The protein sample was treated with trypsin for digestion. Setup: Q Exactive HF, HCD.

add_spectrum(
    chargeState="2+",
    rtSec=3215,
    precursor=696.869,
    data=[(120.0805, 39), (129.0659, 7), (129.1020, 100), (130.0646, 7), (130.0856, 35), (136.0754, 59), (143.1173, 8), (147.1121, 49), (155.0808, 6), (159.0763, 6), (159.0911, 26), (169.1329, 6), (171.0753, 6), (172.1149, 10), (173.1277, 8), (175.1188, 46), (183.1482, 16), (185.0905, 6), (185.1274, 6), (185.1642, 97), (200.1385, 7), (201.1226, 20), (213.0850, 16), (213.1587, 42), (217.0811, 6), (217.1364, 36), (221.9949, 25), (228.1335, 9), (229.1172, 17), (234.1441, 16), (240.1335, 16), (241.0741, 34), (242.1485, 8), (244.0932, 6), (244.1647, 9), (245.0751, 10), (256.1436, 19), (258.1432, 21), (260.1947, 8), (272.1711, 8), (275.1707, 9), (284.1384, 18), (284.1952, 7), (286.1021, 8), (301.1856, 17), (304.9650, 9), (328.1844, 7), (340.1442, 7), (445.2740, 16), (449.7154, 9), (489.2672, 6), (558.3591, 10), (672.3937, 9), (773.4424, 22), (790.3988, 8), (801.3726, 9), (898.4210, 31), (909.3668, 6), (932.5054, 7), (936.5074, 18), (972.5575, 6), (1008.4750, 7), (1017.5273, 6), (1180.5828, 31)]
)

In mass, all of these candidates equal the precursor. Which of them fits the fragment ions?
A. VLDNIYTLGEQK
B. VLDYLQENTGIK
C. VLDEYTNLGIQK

C fits best. b and y ions with a match: 6 for A, 5 for B and 10 for C.

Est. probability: 0.99
Fragment assignments: 129.1020 (y(1)-H2O); 130.0856 (y(1)-NH3); 136.0754 (imm. Y); 147.1121 (y(1)); 185.1642 (a(2)); 213.1587 (b(2)); 258.1432 (y(2)-NH3); 275.1707 (y(2)); 284.1952 (int LGI); 328.1844 (b(3)); 445.2740 (y(4)); 558.3591 (y(5)); 672.3937 (y(6)); 773.4424 (y(7)); 936.5074 (y(8)); 1180.5828 (y(10))